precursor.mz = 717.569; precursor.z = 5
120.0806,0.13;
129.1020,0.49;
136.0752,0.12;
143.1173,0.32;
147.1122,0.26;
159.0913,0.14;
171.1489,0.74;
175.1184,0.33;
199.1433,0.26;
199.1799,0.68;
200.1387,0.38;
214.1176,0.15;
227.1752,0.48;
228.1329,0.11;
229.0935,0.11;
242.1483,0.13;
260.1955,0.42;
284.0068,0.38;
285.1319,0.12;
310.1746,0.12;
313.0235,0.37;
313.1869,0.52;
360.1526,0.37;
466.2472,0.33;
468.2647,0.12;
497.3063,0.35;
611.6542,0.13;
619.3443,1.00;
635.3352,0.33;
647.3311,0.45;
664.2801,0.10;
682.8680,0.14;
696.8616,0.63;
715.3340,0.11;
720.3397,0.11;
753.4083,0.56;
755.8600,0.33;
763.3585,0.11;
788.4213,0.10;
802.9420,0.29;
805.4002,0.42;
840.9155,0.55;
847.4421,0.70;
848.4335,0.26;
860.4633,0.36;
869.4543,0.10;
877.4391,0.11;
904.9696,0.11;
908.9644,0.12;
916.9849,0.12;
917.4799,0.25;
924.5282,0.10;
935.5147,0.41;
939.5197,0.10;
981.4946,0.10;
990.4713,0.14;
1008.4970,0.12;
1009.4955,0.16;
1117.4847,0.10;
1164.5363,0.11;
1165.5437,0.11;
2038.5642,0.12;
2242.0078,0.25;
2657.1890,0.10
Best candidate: DFLRKEYGGLNVLVNNAAVAFKSDDPMPFDIK
Confidence: 90%
Elemental formula: C163H251N41O48S
Monoisotopic mass: 3582.8181 Da
Intensity explained: 56%
Cleavages seen: 15 of 31
From protein: Carbonyl reductase [NADPH] 3 (CBR3, O75828)
Position in protein: 75-106
Observed mass: 3582.809 Da
Stretches of unproven order: D1-G8, G9-N11, F21-K22, S23-D25, P26-M27, P28-D30
Marked peaks: 147.11 (y(1) +K), 260.20 (y(2) +I), 619.34 (y(5) +PFD), 310.17 (y(5)^2+), 847.44 (y(7) +PM), 1164.54 (y(10) +SDD), 720.34 (y(12)^2+ +FK), 755.86 (y(13)^2+ +A), 805.40 (y(14)^2+ +V), 840.92 (y(15)^2+ +A), 990.47 (y(18)^2+ +NNA), 1009.50 (b(8)), 647.33 (b(11)^2+ +GLN), 696.86 (b(12)^2+ +V), 753.41 (b(13)^2+ +L), 802.94 (b(14)^2+ +V), 916.98 (b(16)^2+ +NN), 611.65 (b(16)^3+), 635.34 (b(17)^3+ +A), 129.10 (y(1)-H2O), 200.14 (int LN-CO), 214.12 (int NV), 228.13 (int LN), 229.09 (int NN), 242.15 (int AAV), 313.19 (int AAVA), 360.15 (int PFD), 120.08 (imm(F)), 136.08 (imm(Y)), 917.48 (b(16)^2+ isotope), 1165.54 (y(10) isotope)

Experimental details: Sample from Homo sapiens. Proteolytic enzyme: trypsin. For these spectra the fragmentation method was HCD.